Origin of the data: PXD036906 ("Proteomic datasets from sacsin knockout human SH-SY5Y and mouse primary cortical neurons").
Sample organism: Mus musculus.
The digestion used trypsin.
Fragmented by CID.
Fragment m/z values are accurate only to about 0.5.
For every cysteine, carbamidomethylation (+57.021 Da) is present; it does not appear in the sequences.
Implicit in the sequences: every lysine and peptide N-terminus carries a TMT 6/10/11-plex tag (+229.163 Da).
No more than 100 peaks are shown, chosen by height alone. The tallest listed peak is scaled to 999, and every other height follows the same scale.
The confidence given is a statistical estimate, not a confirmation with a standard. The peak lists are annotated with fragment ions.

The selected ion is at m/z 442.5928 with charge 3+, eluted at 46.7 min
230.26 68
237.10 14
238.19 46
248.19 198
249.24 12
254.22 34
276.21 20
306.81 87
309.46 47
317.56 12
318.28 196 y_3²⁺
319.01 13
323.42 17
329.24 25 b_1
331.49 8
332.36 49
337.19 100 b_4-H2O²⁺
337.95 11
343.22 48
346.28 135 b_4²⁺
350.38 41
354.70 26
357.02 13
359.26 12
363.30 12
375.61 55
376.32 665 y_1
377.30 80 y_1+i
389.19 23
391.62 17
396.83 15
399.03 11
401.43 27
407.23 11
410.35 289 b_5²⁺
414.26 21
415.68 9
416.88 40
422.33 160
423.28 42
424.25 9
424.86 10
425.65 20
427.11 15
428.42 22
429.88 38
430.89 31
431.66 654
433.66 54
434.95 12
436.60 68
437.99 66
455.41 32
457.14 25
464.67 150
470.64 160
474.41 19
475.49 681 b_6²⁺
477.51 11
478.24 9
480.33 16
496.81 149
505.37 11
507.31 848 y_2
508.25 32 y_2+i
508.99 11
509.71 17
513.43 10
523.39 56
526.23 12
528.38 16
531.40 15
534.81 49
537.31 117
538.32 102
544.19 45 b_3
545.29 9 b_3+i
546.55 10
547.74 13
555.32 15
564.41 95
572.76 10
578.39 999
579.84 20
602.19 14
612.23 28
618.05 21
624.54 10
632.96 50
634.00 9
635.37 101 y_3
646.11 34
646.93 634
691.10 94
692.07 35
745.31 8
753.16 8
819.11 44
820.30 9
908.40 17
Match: VQSFQMK
Confidence in the match: 80%
Precursor neutral mass: 1324.757 Da